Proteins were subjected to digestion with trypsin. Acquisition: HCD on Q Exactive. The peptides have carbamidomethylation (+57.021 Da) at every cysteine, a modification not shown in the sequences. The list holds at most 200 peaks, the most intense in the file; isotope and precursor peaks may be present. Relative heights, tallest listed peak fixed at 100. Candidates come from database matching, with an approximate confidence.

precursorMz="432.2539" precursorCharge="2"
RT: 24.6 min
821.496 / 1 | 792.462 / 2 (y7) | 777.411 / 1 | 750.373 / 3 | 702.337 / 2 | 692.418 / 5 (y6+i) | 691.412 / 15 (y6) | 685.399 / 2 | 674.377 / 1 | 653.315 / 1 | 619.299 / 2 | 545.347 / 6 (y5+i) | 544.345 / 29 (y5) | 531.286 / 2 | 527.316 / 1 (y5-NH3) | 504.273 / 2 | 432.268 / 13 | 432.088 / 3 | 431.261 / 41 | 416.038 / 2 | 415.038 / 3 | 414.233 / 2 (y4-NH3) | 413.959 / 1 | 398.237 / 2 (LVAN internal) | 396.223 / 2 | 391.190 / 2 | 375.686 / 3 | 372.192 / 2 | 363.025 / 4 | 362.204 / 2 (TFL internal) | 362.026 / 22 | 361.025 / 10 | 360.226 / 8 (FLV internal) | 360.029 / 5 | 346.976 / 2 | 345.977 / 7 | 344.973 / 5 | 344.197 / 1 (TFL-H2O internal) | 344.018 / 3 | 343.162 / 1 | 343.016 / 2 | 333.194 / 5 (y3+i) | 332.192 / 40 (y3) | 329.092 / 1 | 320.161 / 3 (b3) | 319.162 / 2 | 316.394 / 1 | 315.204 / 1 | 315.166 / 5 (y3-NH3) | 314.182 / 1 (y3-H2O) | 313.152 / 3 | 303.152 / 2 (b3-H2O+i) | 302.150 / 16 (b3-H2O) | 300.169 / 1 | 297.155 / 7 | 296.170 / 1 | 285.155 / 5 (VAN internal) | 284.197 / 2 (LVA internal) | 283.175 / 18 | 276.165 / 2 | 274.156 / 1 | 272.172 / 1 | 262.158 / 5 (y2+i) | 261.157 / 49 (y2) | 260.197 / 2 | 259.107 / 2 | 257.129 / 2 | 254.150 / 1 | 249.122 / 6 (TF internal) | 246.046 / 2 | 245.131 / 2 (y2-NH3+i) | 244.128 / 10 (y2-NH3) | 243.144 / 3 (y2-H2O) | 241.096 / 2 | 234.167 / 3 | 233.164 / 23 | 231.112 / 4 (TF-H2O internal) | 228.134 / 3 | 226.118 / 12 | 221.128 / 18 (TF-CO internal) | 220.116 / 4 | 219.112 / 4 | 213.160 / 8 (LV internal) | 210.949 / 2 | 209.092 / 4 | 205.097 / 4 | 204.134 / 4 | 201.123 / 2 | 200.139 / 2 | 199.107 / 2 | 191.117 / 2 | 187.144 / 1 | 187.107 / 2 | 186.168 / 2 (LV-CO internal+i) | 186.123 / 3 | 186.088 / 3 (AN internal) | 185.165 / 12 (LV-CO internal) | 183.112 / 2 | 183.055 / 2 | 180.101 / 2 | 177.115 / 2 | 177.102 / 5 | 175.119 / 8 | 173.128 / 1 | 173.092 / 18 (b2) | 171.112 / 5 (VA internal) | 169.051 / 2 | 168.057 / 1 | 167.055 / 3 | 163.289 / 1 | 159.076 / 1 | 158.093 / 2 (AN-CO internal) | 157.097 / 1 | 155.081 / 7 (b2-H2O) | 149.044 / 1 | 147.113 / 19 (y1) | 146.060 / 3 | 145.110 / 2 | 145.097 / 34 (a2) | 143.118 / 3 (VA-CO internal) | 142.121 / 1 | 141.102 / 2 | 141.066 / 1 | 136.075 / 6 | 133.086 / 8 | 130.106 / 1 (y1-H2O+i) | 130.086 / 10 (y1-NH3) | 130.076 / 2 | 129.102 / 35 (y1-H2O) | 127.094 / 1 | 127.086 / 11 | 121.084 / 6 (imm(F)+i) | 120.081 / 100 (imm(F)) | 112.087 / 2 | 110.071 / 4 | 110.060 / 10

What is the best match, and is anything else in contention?
1. ATFLVANK [confident, 99%]

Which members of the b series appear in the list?
b2 and b3.

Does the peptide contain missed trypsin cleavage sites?
There are none.

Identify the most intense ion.
mz=120.081; ion=imm(F); description=the immonium ion of phenylalanine

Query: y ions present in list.
y1, y2, y3, y5, y6 and y7.